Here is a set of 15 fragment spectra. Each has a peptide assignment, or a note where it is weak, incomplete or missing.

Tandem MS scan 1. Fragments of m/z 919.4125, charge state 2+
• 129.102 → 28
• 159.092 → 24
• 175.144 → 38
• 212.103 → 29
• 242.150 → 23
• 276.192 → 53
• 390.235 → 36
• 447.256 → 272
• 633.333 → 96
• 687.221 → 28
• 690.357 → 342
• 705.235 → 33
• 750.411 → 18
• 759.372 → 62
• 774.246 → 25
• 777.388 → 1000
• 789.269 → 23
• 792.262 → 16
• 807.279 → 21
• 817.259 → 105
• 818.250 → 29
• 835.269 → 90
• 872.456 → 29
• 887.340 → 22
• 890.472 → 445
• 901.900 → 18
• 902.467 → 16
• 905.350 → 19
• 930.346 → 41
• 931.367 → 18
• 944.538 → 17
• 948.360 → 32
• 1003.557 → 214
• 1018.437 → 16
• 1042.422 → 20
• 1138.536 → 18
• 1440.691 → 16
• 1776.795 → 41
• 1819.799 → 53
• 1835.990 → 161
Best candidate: unassigned

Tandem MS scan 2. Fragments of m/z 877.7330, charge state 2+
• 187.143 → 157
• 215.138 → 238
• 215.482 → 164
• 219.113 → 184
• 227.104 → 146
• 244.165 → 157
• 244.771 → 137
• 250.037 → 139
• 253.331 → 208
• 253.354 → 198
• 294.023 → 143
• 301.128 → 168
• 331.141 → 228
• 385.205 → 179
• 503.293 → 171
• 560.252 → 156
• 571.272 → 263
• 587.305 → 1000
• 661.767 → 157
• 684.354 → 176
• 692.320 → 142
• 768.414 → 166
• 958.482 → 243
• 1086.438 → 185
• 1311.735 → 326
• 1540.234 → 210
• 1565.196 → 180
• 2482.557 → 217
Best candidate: no confident match

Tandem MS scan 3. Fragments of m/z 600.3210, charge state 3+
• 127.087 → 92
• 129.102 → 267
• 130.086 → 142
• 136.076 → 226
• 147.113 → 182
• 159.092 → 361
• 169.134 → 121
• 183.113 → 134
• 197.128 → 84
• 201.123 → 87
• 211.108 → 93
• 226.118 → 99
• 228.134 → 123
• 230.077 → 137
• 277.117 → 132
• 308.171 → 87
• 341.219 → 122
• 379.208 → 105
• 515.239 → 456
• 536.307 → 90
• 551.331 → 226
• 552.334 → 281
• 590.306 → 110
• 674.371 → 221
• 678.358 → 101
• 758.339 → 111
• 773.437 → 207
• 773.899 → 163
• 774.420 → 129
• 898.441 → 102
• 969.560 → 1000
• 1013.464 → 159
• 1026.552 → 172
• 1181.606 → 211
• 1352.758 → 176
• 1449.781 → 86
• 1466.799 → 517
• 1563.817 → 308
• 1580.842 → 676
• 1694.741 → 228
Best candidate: no peptide assigned

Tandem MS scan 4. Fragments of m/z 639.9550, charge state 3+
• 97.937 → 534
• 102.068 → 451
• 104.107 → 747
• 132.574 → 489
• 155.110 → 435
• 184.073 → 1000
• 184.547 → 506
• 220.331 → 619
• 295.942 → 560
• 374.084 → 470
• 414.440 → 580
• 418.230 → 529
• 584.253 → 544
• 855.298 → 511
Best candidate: not identified

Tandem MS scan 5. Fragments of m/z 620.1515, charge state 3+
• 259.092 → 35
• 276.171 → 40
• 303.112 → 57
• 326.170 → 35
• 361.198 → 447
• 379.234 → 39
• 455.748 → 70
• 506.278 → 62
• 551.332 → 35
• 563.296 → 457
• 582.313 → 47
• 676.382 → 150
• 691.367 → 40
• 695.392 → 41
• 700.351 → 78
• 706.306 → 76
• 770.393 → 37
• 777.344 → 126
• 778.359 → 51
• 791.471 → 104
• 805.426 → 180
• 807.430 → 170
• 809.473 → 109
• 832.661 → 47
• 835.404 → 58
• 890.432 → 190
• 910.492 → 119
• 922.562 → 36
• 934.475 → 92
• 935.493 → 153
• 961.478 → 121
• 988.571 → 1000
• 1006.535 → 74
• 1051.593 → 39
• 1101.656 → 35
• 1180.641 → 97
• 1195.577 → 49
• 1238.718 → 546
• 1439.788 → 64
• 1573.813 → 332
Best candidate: none found

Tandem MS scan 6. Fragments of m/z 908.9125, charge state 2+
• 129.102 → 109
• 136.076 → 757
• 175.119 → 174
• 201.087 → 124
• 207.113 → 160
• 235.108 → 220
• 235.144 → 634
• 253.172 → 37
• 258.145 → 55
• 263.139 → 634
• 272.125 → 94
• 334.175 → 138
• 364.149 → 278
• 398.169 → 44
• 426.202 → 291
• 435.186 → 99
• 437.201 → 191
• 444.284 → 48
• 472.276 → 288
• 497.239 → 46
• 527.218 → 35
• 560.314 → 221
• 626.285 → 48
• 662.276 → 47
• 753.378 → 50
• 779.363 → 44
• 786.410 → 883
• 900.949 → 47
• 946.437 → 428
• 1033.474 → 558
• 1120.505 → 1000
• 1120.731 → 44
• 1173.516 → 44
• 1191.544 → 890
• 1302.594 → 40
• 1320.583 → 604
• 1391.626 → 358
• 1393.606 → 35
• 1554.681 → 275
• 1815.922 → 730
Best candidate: no reliable match

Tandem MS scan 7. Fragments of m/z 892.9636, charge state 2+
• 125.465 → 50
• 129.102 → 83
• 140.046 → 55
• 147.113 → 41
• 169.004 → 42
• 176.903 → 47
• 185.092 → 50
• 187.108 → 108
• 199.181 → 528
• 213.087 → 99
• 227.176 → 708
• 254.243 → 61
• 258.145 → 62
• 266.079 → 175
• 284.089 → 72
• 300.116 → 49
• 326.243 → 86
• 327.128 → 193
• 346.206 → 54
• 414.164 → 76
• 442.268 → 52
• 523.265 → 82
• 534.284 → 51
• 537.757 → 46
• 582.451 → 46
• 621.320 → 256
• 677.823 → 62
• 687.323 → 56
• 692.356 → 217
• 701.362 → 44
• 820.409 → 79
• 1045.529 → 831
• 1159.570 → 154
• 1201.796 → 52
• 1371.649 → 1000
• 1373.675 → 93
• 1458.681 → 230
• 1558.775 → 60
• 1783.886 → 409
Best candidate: ILVSPDNPQQASTSAQK isolated at M+1
Confidence in the match: 90%
Elemental formula: C75H126N22O28
Monoisotopic mass: 1782.9112 Da
Backbone bonds with an ion: 11 of 16
Stretches of unproven order: P5-D6, P8-Q9, T13-S14, A15-Q16
Peak identities:
129.102 → y1-H2O
147.113 → y1
185.092 → internal-SP
187.108 → internal-VS
199.181 → a2
213.087 → internal-PD
227.176 → b2
258.145 → y2-NH3
300.116 → internal-SPD
326.243 → b3
327.128 → internal-PDN
346.206 → y3
414.164 → internal-SPDN
523.265 → y10++
534.284 → y5
621.320 → y6
692.356 → y7
820.409 → y8
1045.529 → y10
1159.570 → y11
1371.649 → y13
1458.681 → y14

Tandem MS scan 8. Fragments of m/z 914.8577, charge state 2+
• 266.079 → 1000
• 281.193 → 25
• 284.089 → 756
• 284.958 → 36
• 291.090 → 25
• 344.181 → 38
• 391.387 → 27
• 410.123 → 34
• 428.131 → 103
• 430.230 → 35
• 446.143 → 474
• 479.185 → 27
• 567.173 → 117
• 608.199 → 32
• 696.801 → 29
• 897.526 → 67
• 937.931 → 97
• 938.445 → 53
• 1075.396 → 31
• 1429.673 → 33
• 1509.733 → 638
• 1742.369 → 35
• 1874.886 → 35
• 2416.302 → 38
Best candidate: none found

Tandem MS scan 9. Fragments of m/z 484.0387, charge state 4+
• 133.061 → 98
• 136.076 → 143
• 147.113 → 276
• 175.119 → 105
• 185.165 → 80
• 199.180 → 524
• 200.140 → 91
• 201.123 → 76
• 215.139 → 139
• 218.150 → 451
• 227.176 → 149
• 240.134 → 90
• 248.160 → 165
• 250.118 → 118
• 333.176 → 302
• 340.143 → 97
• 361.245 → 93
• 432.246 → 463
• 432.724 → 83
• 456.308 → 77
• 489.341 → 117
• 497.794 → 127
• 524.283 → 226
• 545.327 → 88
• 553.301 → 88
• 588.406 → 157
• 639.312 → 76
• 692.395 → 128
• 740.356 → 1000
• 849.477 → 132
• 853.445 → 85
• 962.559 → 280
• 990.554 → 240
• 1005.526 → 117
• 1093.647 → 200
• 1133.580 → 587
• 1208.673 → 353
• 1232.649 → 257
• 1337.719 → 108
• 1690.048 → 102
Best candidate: DQQNRLHLQVIVKITK
Confidence in the match: 99%
Elemental formula: C85H149N27O24
Monoisotopic mass: 1932.1269 Da
Error: -0.6 ppm
Backbone bonds with an ion: 9 of 15
From protein: Vitellogenin (NEMVEDRAFT_v1g205229, A7S177)
Stretches of unproven order: D1-Q2, Q3-L8
Peak identities:
147.113 → y1
248.160 → y2
361.245 → y3
489.341 → y4
588.406 → y5
1005.526 → b8
1133.580 → b9
1232.649 → b10
1690.048 → y14

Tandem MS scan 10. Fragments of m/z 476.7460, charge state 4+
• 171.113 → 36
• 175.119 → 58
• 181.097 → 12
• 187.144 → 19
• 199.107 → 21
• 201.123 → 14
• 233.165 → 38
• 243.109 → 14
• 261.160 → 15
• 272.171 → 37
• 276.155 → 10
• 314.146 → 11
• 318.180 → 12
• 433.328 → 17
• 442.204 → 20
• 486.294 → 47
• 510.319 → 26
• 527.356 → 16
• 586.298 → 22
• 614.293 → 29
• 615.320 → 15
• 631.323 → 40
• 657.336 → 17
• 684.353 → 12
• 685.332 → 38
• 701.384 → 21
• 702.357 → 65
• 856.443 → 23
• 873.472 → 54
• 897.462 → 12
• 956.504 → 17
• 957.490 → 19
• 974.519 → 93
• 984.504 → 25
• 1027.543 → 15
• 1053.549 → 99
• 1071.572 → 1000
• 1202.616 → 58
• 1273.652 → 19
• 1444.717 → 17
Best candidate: FLGAAGNAMPTSC(cam)VPVRR
Confidence in the match: 99%
Elemental formula: C81H134N26O23S2
Monoisotopic mass: 1902.9557 Da
Error: -0.4 ppm
Backbone bonds with an ion: 10 of 17
Stretches of unproven order: G6-N7, S12-R17
Peak identities:
171.113 → internal-LG
175.119 → y1
181.097 → internal-PT-H2O
199.107 → internal-PT
233.165 → a2
243.109 → internal-AGN
261.160 → b2
314.146 → internal-AAGN
318.180 → b3
510.319 → y4-NH3
586.298 → y17+++
614.293 → b7-NH3
631.323 → b7
684.353 → b8-H2O
685.332 → b8-NH3
702.357 → b8
856.443 → y7-NH3
873.472 → y7
956.504 → y8-H2O
957.490 → y8-NH3
974.519 → y8
1071.572 → y9
1202.616 → y10
1273.652 → y11
1444.717 → y13

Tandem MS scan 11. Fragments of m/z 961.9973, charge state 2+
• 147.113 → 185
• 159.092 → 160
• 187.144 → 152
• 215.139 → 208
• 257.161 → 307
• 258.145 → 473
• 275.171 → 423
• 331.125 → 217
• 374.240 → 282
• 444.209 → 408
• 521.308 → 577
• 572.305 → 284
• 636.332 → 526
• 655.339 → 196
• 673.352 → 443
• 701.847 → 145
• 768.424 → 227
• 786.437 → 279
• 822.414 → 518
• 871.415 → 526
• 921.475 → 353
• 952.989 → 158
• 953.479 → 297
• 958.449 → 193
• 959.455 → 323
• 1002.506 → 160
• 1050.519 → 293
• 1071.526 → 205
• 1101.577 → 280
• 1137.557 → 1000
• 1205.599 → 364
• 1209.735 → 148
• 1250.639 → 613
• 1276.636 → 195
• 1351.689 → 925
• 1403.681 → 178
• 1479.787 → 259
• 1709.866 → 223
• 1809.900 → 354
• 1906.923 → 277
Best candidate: ITNDKTISEVWDFVQK
Confidence in the match: 99%
Elemental formula: C87H135N21O28
Monoisotopic mass: 1921.9785 Da
Error: +0.8 ppm
Backbone bonds with an ion: 14 of 15
From protein: Nucleophosmin (NEMVEDRAFT_v1g241784, A7RZK8)
Stretches of unproven order: N3-D4
Peak identities:
147.113 → y1
159.092 → Imm-W
187.144 → a2
215.139 → b2
257.161 → y2-H2O
258.145 → y2-NH3
275.171 → y2
331.125 → internal-TND
374.240 → y3
444.209 → b4
521.308 → y4
572.305 → b5
636.332 → y5
655.339 → b6-H2O
673.352 → b6
701.847 → b12++
768.424 → b7-H2O
786.437 → b7
822.414 → y6
921.475 → y7
952.989 → p-H2O++
953.479 → p-NH3++
1002.506 → b9
1050.519 → y8
1101.577 → b10
1137.557 → y9
1250.639 → y10
1351.689 → y11
1479.787 → y12
1809.900 → y15

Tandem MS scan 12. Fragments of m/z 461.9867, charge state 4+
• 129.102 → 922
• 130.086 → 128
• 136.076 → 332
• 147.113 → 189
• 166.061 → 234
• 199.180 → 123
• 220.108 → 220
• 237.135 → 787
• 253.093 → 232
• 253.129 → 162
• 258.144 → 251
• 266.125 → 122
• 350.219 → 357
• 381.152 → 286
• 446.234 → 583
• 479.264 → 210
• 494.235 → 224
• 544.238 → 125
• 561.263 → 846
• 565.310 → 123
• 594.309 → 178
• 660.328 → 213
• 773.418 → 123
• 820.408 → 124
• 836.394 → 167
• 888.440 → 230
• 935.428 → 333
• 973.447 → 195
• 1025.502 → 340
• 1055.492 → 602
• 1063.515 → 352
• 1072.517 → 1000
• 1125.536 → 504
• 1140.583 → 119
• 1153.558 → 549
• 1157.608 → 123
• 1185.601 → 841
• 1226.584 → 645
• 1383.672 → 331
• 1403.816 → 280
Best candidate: VHLENVGAHDIVDGNQK
Confidence in the match: 99%
Elemental formula: C78H125N25O27
Monoisotopic mass: 1843.9177 Da
Error: +0.0 ppm
Backbone bonds with an ion: 11 of 16
From protein: Spectrin beta chain (NEMVEDRAFT_v1g165235, A7S1C0)
Stretches of unproven order: V1-H2, N5-V6, G7-A8, G14-Q16
Peak identities:
129.102 → y1-H2O
130.086 → y1-NH3
147.113 → y1
237.135 → b2
253.093 → internal-HD
258.144 → y2-NH3
266.125 → internal-GAH
350.219 → b3
381.152 → internal-GAHD
446.234 → y4
479.264 → b4
494.235 → internal-HLEN
544.238 → y5-NH3
561.263 → y5
660.328 → y6
773.418 → y7
888.440 → y8
1025.502 → y9
1055.492 → b10-NH3
1072.517 → b10
1153.558 → y11
1157.608 → a11
1185.601 → b11

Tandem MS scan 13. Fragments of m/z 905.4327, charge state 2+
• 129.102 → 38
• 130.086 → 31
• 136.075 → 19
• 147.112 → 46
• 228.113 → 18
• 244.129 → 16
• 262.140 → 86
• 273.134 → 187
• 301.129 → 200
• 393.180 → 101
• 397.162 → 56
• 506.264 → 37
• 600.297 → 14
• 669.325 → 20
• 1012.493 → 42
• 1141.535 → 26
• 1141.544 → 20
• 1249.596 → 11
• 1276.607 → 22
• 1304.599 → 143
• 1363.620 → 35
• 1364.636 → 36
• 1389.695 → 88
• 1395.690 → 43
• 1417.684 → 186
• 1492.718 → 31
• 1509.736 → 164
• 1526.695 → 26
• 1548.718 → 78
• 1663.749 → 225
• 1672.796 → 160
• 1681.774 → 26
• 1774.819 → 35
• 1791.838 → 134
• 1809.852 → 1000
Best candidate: HYNGGVLRDEYIMDK
Confidence in the match: 99%
Elemental formula: C79H120N22O25S
Monoisotopic mass: 1808.8516 Da
Error: -0.4 ppm
Backbone bonds with an ion: 9 of 14
From protein: Uncharacterized protein (NEMVEDRAFT_v1g247512, A7SUN8)
Stretches of unproven order: G4-D9
Peak identities:
129.102 → y1-H2O
130.086 → y1-NH3
136.075 → Imm-Y
147.112 → y1
244.129 → y2-H2O
262.140 → y2
273.134 → a2
301.129 → b2
393.180 → y3
397.162 → b3-H2O
506.264 → y4
669.325 → y5
1012.493 → b9
1141.535 → b10
1276.607 → a11
1304.599 → b11
1389.695 → a12
1395.690 → y12
1417.684 → b12
1492.718 → y13-NH3
1509.736 → y13
1548.718 → b13
1663.749 → b14
1672.796 → y14
1809.852 → p

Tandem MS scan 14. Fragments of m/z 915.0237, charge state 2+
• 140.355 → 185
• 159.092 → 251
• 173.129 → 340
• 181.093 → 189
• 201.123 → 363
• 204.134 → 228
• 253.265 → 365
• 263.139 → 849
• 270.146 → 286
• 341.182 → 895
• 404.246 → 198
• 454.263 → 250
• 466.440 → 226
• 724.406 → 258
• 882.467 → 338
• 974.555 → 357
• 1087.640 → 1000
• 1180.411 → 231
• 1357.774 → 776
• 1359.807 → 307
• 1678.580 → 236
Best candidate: SLSALGNVISALADLSLGK
Confidence in the match: 90%
Elemental formula: C80H141N21O27
Monoisotopic mass: 1828.0306 Da
Error: +1.2 ppm
Backbone bonds with an ion: 6 of 18
From protein: Kinesin-like protein 6 (NEMVEDRAFT_v1g245960, A7SL10)
Stretches of unproven order: S1-L2, S3-L5, G6-V8, S10-L15, S16-L17, G18-K19
Peak identities:
173.129 → a2
201.123 → b2
204.134 → y2
270.146 → b3-H2O
341.182 → b4-H2O
404.246 → y4
454.263 → b5-H2O
724.406 → b8-H2O
974.555 → y10
1087.640 → y11
1357.774 → y14

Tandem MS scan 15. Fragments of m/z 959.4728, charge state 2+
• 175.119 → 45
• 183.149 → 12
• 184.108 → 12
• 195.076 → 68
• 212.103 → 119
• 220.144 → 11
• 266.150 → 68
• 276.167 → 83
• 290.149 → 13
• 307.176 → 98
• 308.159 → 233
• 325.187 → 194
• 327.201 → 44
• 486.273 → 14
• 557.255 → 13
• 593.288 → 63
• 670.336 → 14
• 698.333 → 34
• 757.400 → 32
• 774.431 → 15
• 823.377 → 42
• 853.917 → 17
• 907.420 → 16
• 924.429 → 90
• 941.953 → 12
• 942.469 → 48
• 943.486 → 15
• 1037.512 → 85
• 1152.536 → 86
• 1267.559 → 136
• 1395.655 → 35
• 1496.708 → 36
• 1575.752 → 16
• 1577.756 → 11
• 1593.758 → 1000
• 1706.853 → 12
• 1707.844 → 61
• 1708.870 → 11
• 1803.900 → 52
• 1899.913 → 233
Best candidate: NPLPTKDDITTESTETR
Confidence in the match: 99%
Elemental formula: C79H132N22O33
Monoisotopic mass: 1916.9327 Da
Error: -0.9 ppm
Backbone bonds with an ion: 13 of 16
From protein: Thypedin (NEMVEDRAFT_v1g238389, A7RHW3)
Stretches of unproven order: T11-E12, S13-E15
Peak identities:
175.119 → y1
184.108 → a2
195.076 → b2-NH3
212.103 → b2
276.167 → y2
307.176 → b3-H2O
308.159 → b3-NH3
325.187 → b3
327.201 → internal-PTK
557.255 → internal-PTKDD
593.288 → y5
670.336 → internal-PTKDDI
698.333 → y12++
823.377 → y7
853.917 → y15++
924.429 → y8
1037.512 → y9
1152.536 → y10
1267.559 → y11
1395.655 → y12
1496.708 → y13
1575.752 → y14-H2O
1593.758 → y14
1706.853 → y15
1803.900 → y16

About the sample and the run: The sample material stems from Nematostella vectensis. The protease used was trypsin. Instrument used: Q Exactive. Peaks come from MaxQuant's processed lists, in which most multiply charged fragments are given as 1+.